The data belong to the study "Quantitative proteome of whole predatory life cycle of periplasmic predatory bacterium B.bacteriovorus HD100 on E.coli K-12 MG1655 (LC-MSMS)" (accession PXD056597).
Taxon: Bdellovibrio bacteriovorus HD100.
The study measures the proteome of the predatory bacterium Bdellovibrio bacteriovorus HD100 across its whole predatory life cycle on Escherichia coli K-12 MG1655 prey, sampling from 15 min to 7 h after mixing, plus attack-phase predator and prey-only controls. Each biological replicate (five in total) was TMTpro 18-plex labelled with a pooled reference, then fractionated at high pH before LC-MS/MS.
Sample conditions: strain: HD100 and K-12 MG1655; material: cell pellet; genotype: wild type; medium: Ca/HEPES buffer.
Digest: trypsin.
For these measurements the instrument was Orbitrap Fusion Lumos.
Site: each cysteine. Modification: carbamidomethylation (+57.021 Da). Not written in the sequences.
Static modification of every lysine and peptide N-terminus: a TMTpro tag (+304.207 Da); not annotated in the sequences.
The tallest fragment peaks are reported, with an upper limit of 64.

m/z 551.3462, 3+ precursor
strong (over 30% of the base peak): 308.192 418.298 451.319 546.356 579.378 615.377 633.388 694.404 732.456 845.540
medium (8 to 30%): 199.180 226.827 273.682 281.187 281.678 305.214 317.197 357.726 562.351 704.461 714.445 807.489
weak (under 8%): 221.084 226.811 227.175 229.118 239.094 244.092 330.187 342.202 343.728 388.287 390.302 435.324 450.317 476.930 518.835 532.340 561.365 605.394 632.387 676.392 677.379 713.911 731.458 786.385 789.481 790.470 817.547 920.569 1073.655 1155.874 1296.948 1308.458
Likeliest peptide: IQSVLLDQK (99%)
Precursor mass error: +0.1 ppm | Bonds covered: 8 of 8 | Protein: Iron-sulfur cluster-binding protein (Bd2614, Q6MK02) | Protein positions: 224-232 | Protein's organism: Bdellovibrio bacteriovorus | Measured neutral mass: 1651.017 Da | Residues the ladder does not order: none
Peaks accounted for:
y(1): 451.319
y(2): 579.378
y(3): 694.404
y(4): 807.489
y(5): 920.569
b(1): 418.298
b(2): 546.356
b(3): 633.388
b(4): 732.456
b(5): 845.540
b(7): 1073.655
y(2)-H2O: 561.365
y(2)-NH3: 562.351
y(2)-NH3++: 281.678
y(3)-H2O: 676.392
y(3)-NH3: 677.379
y(4)-H2O: 789.481
y(4)-NH3: 790.470
b(3)-H2O: 615.377
b(4)-H2O: 714.445
a(1): 390.302
a(3): 605.394
a(4): 704.461
a(5): 817.547
LL-CO internal: 199.180
LL internal: 227.175
LD internal: 229.118
DQ internal: 244.092
LLD internal: 342.202
whole tag: 305.214